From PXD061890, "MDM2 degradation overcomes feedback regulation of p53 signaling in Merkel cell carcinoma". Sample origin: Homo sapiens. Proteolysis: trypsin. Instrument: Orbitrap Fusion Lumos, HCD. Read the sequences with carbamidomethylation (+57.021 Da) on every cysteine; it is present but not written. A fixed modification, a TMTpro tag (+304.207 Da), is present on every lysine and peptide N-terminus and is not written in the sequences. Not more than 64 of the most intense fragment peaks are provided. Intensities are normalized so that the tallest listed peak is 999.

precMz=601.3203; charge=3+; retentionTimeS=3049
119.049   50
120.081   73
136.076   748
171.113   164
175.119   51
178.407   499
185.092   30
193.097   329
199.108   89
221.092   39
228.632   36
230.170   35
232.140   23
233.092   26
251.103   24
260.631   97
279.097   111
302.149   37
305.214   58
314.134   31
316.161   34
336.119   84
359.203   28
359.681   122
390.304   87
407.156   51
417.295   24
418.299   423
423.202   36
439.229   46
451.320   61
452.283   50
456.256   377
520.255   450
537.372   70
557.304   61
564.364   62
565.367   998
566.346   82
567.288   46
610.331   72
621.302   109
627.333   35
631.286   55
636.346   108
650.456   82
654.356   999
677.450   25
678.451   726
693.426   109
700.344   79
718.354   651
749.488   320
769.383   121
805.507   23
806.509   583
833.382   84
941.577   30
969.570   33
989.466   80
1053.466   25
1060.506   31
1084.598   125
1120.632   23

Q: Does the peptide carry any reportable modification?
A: Yes, it bears oxidation on M12.

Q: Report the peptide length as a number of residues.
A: 13 amino acid residues.

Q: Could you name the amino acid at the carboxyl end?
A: R, arginine.

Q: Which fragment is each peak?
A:
  120.081 Imm-F
  136.076 Imm-Y
  171.113 int PT-28
  175.119 y1
  193.097 int GY-28
  199.108 int PT
  221.092 int GY
  228.632 y4-64^2
  251.103 int YD-28
  260.631 y4^2
  279.097 int YD
  302.149 y5-18^2
  305.214 intact tag
  314.134 int DPT
  336.119 int GYD
  359.203 y3-64
  359.681 y6^2
  390.304 a1
  407.156 int AGYD
  418.299 b1
  423.202 y3
  456.256 y4-64
  520.255 y4
  537.372 a2
  557.304 y5-64
  565.367 b2
  621.302 y5
  650.456 a3
  654.356 y6-64
  678.451 b3
  700.344 y6-18
  718.354 y6
  749.488 b4
  769.383 y7-64
  806.509 b5
  833.382 y7
  941.577 a6
  969.570 b6
  989.466 y9-64
  1053.466 y9
  1060.506 y10-64
  1084.598 b7

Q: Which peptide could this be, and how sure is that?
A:
* LFLAGYDPTPTM(ox)R, 0.99

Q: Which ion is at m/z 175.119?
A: The peak at m/z 175.119 is y1: the last residue (R), charge 1+.

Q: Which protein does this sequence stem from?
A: Vacuolar protein sorting-associated protein 26A (VPS26A, O75436), residues 250 to 262.

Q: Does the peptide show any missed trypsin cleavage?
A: No site was missed.

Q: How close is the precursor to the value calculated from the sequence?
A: Using the theoretical m/z of 601.3208, one obtains an error of -0.8 ppm.